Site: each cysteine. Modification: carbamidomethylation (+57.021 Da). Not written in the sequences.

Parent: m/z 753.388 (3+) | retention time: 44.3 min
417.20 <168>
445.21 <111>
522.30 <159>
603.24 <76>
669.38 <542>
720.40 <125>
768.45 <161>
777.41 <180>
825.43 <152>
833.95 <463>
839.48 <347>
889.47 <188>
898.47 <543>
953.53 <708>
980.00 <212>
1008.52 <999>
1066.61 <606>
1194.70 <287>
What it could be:
- ELGYELDDEKLNAVFSLFR, 99%
Modified residues: none
Monoisotopic mass: 2257.1267 Da
Share of listed intensity explained: 94%
Cleavages seen: 12 of 18
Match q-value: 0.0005
Residues the ladder does not order: E1-L2, D7-E9, S16-R19
Ions assigned: 445.21: b4-18 | 522.30: y4 | 669.38: y5 | 768.45: y6 | 777.41: y13^2+ | 825.43: y14-17^2+ | 833.95: y14^2+ | 839.48: y7 | 889.47: y15-18^2+ | 898.47: y15^2+ | 953.53: y8 | 980.00: y16^2+ | 1008.52: y17^2+ | 1066.61: y9 | 1194.70: y10

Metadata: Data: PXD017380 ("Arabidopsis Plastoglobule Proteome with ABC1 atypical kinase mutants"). The sample was sourced from Arabidopsis thaliana. Thylakoids pelleted from leaf homogenate; plastoglobules released by sonication and floated on sucrose, lyophilized; SDS-PAGE, lanes cut into 7 or 9 slices, in-gel trypsin digestion; label-free nano-LC-MS/MS on Q Exactive. The sample: strain: Col-0; time: 2.5 weeks growth; medium: soil, 16 hour photoperiod. Digestion protease: trypsin. MS/MS acquired on Q Exactive.